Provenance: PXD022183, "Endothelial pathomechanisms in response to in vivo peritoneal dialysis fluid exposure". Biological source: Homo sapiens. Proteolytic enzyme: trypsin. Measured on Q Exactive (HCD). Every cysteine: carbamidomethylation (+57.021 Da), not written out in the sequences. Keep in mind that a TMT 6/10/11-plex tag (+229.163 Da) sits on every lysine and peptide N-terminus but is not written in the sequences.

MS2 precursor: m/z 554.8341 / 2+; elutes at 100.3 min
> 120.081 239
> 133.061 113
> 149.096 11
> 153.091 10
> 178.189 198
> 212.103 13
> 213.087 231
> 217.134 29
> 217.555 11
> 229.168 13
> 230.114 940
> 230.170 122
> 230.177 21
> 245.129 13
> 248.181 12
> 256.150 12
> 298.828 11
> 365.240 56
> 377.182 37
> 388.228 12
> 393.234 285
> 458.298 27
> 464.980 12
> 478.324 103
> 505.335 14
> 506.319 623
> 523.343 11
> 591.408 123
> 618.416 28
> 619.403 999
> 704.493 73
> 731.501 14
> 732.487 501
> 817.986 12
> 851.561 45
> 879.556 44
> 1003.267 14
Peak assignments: {"133.061": "y1+ +N", "230.114": "y2+ +P", "377.182": "y3+ +F", "393.234": "b1+ +Y", "506.319": "b2+ +L", "619.403": "b3+ +L", "732.487": "b4+ +L", "879.556": "b5+ +F", "212.103": "y2-H2O+", "213.087": "y2-NH3+", "365.240": "a1+", "478.324": "a2+", "591.408": "a3+", "704.493": "a4+", "851.561": "a5+", "217.134": "FP-CO internal", "245.129": "FP internal", "120.081": "imm F", "230.170": "cleaved tag"}
Peptide call: YLLLFPN (0.99)
Modified residues: only the fixed ones | Theoretical neutral mass: 1107.6531 Da | Bond coverage: 6 of 6 | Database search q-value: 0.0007 | From protein: Rho guanine nucleotide exchange factor 7 (ARHGEF7, Q14155) | Location: 500-506 | Species: Homo sapiens | Measured neutral mass: 1107.654 Da | Specificity: one end was not made by the enzyme | Order not fixed by the main ion series: none